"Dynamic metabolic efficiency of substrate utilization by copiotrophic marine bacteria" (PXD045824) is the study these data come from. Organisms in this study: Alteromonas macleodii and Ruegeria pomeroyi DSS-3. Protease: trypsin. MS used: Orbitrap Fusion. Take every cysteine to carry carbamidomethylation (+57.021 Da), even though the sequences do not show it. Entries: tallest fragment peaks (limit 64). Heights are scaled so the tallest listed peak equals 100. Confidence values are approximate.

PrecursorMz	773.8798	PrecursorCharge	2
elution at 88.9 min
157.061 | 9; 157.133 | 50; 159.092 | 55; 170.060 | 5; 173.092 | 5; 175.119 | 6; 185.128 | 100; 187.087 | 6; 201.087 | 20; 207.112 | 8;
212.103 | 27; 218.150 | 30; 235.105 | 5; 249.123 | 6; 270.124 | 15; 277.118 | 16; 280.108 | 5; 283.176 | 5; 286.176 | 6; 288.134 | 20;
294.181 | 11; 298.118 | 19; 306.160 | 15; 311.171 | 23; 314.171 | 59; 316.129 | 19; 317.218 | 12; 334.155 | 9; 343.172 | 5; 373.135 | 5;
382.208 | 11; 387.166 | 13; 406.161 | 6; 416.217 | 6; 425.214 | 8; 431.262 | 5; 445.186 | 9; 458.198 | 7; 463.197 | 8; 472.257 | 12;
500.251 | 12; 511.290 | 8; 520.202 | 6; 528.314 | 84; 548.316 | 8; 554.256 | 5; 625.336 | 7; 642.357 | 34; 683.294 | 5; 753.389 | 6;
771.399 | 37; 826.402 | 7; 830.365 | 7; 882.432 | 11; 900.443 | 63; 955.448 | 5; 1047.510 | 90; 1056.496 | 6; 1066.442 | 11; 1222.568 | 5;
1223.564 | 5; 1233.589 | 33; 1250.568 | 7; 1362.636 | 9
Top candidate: LAEWFEENPNVAK
Probability correct: 0.99
Modifications: none
Elemental formula: C71H103N17O22
Calculated monoisotopic mass: 1545.7464 Da
Mass error: -0.8 ppm
Share of listed intensity explained: 86%
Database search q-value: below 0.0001
Protein: DNA gyrase subunit B (gyrB, Q5LWU8)
Organism: Ruegeria pomeroyi
Measured neutral mass: 1545.745 Da
Order not shown by the fragments: L1-A2, A12-K13
Assignments:
ion	m/z
a2	157.133
imm. W	159.092
internal-AE-CO	173.092
b2	185.128
internal-AE	201.087
internal-NP	212.103
y2	218.150
internal-FE-CO	249.123
internal-FE	277.118
a3	286.176
internal-EW-CO	288.134
internal-EW-H2O	298.118
internal-WF-CO	306.160
internal-PNV	311.171
b3	314.171
internal-EW	316.129
y3	317.218
internal-WF	334.155
internal-EEN	373.135
internal-PNVA	382.208
internal-AEW	387.166
internal-FEE	406.161
internal-NPNV	425.214
y4	431.262
internal-EWF-H2O	445.186
internal-EWF	463.197
a4	472.257
b4	500.251
y5-NH3	511.290
internal-FEEN	520.202
y5	528.314
y6-NH3	625.336
y6	642.357
y7-H2O	753.389
y7	771.399
y8-H2O	882.432
y8	900.443
y9	1047.510
y10	1233.589
y11	1362.636
Probable second peptide in the scan: YASEPLKGLTSLTEYDSGKTR, 3+, precursor 772.73. Ions: y1 175.119, y5 548.316, y7 826.402, y8 955.448, y9 1056.496